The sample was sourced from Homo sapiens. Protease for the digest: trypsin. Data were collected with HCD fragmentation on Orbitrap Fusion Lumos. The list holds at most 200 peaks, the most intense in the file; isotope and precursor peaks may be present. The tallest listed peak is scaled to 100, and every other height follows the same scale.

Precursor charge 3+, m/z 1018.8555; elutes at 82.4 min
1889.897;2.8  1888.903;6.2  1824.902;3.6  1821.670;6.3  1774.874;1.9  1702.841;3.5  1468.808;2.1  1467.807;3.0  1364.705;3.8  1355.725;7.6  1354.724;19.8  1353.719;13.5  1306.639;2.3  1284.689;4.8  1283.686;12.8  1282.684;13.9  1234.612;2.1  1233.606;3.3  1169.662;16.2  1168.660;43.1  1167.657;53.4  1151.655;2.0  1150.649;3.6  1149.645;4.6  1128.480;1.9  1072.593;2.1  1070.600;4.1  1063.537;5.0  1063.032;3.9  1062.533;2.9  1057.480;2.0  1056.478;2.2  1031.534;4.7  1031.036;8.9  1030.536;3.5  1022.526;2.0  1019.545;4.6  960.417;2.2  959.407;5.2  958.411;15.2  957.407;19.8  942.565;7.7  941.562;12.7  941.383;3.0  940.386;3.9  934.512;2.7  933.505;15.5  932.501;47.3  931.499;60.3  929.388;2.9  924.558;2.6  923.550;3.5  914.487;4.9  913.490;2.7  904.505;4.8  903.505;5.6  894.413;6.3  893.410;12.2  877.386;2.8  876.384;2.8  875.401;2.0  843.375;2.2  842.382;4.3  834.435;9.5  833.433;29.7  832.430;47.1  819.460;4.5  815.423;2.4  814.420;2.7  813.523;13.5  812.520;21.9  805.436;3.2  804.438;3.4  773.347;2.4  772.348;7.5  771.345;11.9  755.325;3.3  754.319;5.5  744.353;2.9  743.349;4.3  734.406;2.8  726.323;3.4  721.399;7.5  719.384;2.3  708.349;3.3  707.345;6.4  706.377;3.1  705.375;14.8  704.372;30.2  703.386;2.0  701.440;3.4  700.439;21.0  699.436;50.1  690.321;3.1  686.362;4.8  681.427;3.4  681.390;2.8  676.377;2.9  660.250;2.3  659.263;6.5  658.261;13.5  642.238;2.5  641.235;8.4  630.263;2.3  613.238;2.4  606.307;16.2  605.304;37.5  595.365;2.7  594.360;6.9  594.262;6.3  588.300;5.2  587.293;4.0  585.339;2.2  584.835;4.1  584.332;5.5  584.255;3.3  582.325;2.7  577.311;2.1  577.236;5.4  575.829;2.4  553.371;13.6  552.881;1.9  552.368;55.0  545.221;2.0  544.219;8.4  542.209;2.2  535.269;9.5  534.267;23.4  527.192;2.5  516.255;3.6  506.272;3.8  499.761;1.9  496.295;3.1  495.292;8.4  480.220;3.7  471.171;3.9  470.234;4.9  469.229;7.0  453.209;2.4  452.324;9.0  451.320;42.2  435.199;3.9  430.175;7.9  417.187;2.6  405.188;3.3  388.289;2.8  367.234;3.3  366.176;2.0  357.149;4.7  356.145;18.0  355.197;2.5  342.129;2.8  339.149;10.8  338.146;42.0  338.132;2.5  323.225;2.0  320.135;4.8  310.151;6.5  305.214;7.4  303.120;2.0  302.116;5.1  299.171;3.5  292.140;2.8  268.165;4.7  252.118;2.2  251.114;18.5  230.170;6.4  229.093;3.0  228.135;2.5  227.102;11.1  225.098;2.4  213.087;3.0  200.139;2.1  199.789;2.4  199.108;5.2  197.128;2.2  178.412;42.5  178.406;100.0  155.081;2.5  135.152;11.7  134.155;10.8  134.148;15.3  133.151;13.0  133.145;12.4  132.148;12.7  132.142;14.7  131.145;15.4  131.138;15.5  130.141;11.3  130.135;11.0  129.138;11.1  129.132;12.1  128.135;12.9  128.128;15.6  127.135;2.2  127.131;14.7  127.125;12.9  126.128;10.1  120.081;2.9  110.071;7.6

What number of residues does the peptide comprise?
Residue count: 25.

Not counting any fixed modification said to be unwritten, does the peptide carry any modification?
Yes, the peptide bears acetylation on the N-terminus, oxidation on M12 and a TMTpro tag on K25.

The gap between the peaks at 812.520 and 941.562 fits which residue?
With a residue mass of 129.043, glutamate (E) matches the gap of 129.042.

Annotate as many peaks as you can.
451.320 → y(1) +K(+304.21)
552.368 → y(2) +T
699.436 → y(3) +F
812.520 → y(4) +L
941.562 → y(5) +E
1070.600 → y(6) +E
1167.657 → y(7) +P
584.332 → y(7)^2
1282.684 → y(8) +D
1353.719 → y(9) +A
1062.533 → y(16)^2
251.114 → b(2) +(+42.01)-AH
338.146 → b(3) +S
435.199 → b(4) +P
534.267 → b(5) +V
605.304 → b(6) +A
704.372 → b(7) +V
832.430 → b(8) +Q
931.499 → b(9) +V
681.427 → y(3)-H2O
923.550 → y(5)-H2O
1149.645 → y(7)-H2O
1030.536 → y(16)-CH4SO^2
320.135 → b(3)-H2O
417.187 → b(4)-H2O
516.255 → b(5)-H2O
587.293 → b(6)-H2O
686.362 → b(7)-H2O
814.420 → b(8)-H2O
913.490 → b(9)-H2O
310.151 → a(3)
506.272 → a(5)
577.311 → a(6)
676.377 → a(7)
804.438 → a(8)
903.505 → a(9)
155.081 → internal PG
197.128 → internal PV
199.108 → internal PE-CO
200.139 → internal VQ-CO
213.087 → internal DP
225.098 → internal HS
227.102 → internal PE
228.135 → internal VQ
229.093 → internal NN
268.165 → internal PVA
299.171 → internal AVQ
302.116 → internal PGM(+15.99)
338.132 → internal PEE-H2O
342.129 → internal DPE
355.197 → internal SPVA
356.145 → internal PEE
357.149 → internal QNN
367.234 → internal PVAV
430.175 → internal PGM(+15.99)Q
469.229 → internal PEEL
470.234 → internal QNNI
471.171 → internal DPEE
495.292 → internal PVAVQ
544.219 → internal PGM(+15.99)QN
594.360 → internal PVAVQV
658.261 → internal PGM(+15.99)QNN
110.071 → Imm-H
120.081 → Imm-F
305.214 → intact tag
126.128 → reporter
127.125 → reporter
127.131 → reporter
127.135 → reporter
128.128 → reporter
128.135 → reporter
129.132 → reporter
129.138 → reporter
130.135 → reporter
130.141 → reporter
131.138 → reporter
131.145 → reporter
132.142 → reporter
132.148 → reporter
133.145 → reporter
133.151 → reporter
134.148 → reporter
134.155 → reporter
135.152 → reporter
252.118 → b(2)+i
303.120 → internal PGM(+15.99)+i
339.149 → b(3)+i
452.324 → y(1)+i
496.295 → internal PVAVQ+i
535.269 → b(5)+i
545.221 → internal PGM(+15.99)QN+i
553.371 → y(2)+i
584.835 → y(7)^2+i
585.339 → y(7)^2+2i
595.365 → internal PVAVQV+i
606.307 → b(6)+i
659.263 → internal PGM(+15.99)QNN+i
700.439 → y(3)+i
701.440 → y(3)+2i
705.375 → b(7)+i
706.377 → b(7)+2i
805.436 → a(8)+i
813.523 → y(4)+i
815.423 → b(8)-H2O+i
833.433 → b(8)+i
834.435 → b(8)+2i
904.505 → a(9)+i
924.558 → y(5)-H2O+i
932.501 → b(9)+i
933.505 → b(9)+2i
934.512 → b(9)+3i
942.565 → y(5)+i
1063.032 → y(16)^2+i
1063.537 → y(16)^2+2i
1150.649 → y(7)-H2O+i
1151.655 → y(7)-H2O+2i
1168.660 → y(7)+i
1169.662 → y(7)+2i
1283.686 → y(8)+i
1284.689 → y(8)+2i
1354.724 → y(9)+i
1355.725 → y(9)+2i

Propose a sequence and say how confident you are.
(+42.01)-AHSPVAVQVPGM(+15.99)QNNIADPEELFTK(+304.21)
Match confidence: 0.99